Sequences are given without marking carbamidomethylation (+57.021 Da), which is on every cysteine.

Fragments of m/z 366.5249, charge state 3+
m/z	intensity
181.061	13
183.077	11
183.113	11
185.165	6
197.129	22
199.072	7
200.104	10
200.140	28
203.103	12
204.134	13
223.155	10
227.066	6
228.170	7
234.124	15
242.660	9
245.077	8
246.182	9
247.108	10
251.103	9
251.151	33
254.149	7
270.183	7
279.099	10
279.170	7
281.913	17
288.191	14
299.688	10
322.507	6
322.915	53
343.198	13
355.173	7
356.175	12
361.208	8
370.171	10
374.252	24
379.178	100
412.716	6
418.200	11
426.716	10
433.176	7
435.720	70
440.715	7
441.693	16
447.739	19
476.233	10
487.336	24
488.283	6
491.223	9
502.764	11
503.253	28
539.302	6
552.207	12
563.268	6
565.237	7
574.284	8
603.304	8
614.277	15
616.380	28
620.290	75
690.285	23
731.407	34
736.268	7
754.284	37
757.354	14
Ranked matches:
1. NIIHGSDS(+27.99)VK (high)
Modified residues: formylation on S8
Formula: C46H76N14O17
Matched intensity: 34%
Bond coverage: 7 of 9
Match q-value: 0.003
Neutral mass: 1096.553 Da
Stretches of unproven order: N1-I2, V9-K10
Explained peaks:
181.061	13	unknown
183.077	11	unknown
183.113	11	unknown
185.165	6	unknown
197.129	22	unknown
199.072	7	unknown
200.104	10	unknown
200.140	28	a2
203.103	12	unknown
204.134	13	unknown
223.155	10	unknown
227.066	6	unknown
228.170	7	y2-H2O
234.124	15	unknown
242.660	9	unknown
245.077	8	unknown
246.182	9	y2
247.108	10	unknown
251.103	9	unknown
251.151	33	unknown
254.149	7	unknown
270.183	7	unknown
279.099	10	unknown
279.170	7	unknown
281.913	17	unknown
288.191	14	unknown
299.688	10	unknown
322.507	6	unknown
322.915	53	unknown
343.198	13	y3-H2O
355.173	7	unknown
356.175	12	unknown
361.208	8	y3
370.171	10	y7-H2O++
374.252	24	unknown
379.178	100	y7++
412.716	6	unknown
418.200	11	unknown
426.716	10	y8-H2O++
433.176	7	unknown
435.720	70	y8++
440.715	7	unknown
441.693	16	unknown
447.739	19	unknown
476.233	10	y4
487.336	24	unknown
488.283	6	unknown
491.223	9	unknown
502.764	11	unknown
503.253	28	unknown
539.302	6	unknown
552.207	12	unknown
563.268	6	y5
565.237	7	unknown
574.284	8	unknown
603.304	8	unknown
614.277	15	unknown
616.380	28	unknown
620.290	75	y6
690.285	23	unknown
731.407	34	unknown
736.268	7	unknown
754.284	37	unknown
757.354	14	y7

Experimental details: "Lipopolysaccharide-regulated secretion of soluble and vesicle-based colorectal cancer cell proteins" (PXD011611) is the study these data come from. Source organism: Homo sapiens. Sample conditions: health: colorectal cancer. Protease used: trypsin. MS/MS on Q Exactive, fragmentation by HCD.